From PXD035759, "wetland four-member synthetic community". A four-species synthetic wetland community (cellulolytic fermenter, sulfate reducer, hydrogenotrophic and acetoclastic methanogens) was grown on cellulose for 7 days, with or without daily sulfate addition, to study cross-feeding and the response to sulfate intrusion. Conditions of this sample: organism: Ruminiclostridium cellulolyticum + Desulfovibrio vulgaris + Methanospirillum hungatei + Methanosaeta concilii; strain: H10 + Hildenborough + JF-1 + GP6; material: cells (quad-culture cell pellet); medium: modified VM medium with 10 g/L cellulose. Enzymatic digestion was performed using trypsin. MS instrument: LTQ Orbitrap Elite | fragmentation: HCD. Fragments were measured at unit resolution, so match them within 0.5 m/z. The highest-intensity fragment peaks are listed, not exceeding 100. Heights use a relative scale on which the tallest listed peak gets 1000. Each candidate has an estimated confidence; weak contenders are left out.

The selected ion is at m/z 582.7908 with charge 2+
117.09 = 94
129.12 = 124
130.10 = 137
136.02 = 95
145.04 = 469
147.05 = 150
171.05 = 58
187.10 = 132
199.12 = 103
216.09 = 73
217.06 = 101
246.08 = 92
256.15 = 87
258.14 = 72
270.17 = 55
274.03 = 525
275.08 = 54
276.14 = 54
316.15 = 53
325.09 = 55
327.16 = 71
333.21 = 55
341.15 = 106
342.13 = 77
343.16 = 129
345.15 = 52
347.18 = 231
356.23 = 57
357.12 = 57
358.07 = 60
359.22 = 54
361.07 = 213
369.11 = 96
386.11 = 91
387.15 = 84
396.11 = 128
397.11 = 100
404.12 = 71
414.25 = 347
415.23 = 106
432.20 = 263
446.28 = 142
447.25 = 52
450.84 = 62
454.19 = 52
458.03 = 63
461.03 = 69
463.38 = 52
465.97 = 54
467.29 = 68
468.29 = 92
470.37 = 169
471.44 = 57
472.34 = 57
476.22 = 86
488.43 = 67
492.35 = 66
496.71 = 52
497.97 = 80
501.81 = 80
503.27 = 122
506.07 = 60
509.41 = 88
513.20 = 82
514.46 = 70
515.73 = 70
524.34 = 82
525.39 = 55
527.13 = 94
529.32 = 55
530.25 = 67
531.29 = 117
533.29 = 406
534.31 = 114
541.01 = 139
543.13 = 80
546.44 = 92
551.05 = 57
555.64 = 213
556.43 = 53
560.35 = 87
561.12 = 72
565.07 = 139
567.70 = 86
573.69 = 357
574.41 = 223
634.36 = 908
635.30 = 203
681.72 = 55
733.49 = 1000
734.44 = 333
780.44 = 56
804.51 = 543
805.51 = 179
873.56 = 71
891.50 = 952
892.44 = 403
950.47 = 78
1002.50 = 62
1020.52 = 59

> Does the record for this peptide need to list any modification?
No modification to report.

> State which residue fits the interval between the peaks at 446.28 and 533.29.
The spacing of 87.01 matches serine (S), whose residue mass is 87.03.

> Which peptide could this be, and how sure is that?
1. SGESAVTSVAEK: 0.99

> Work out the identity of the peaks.
m/z 147.05: y1
m/z 276.14: y2
m/z 347.18: y3
m/z 446.28: y4
m/z 533.29: y5
m/z 634.36: y6
m/z 733.49: y7
m/z 804.51: y8
m/z 891.50: y9
m/z 1020.52: y10
m/z 145.04: b2
m/z 274.03: b3
m/z 361.07: b4
m/z 432.20: b5
m/z 531.29: b6
m/z 129.12: y1-18
m/z 130.10: y1-17
m/z 258.14: y2-18
m/z 873.56: y9-18
m/z 1002.50: y10-18
m/z 256.15: b3-18
m/z 343.16: b4-18
m/z 414.25: b5-18
m/z 513.20: b6-18
m/z 117.09: a2
m/z 246.08: a3
m/z 333.21: a4
m/z 404.12: a5
m/z 503.27: a6
m/z 573.69: precursor-18^2
m/z 415.23: b5-18 isotope
m/z 447.25: y4 isotope
m/z 534.31: y5 isotope
m/z 635.30: y6 isotope
m/z 734.44: y7 isotope
m/z 805.51: y8 isotope
m/z 892.44: y9 isotope